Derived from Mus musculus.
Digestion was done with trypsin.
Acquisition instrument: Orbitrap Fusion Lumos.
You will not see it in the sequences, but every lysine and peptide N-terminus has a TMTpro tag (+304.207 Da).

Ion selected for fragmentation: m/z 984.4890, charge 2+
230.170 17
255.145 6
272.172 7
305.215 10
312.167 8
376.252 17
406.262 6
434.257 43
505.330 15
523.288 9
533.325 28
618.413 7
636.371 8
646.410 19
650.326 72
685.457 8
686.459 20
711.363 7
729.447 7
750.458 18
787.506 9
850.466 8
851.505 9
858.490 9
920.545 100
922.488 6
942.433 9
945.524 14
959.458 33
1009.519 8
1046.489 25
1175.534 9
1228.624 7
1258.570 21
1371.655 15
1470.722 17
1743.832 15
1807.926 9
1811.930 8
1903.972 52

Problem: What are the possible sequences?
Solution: {"EVLM[+15.9949]ESPPDYSAGPR": "99%"}

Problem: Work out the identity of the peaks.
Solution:
mz,ion
650.326,y6+
434.257,b1+
959.458,y9+
533.325,b2+
1046.489,y10+
1258.570,y12-CH4SO+
646.410,b3+
1470.722,y14-CH4SO+
505.330,a2+
1371.655,y13-CH4SO+
945.524,b6-CH4SO+
305.215,intact tag
1175.534,y11+
942.433,y9-NH3+
858.490,b5-CH4SO+
1009.519,b6+
312.167,y3-NH3+
272.172,y2+
729.447,b4-CH4SO+
618.413,a3+
922.488,b5+
406.262,a1+
255.145,y2-NH3+

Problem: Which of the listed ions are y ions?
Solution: y2, y6, y9, y10 and y11.

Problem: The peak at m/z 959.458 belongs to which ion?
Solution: That peak, m/z 959.458, is y9+: the last 9 residues (PPDYSAGPR), charge 1+.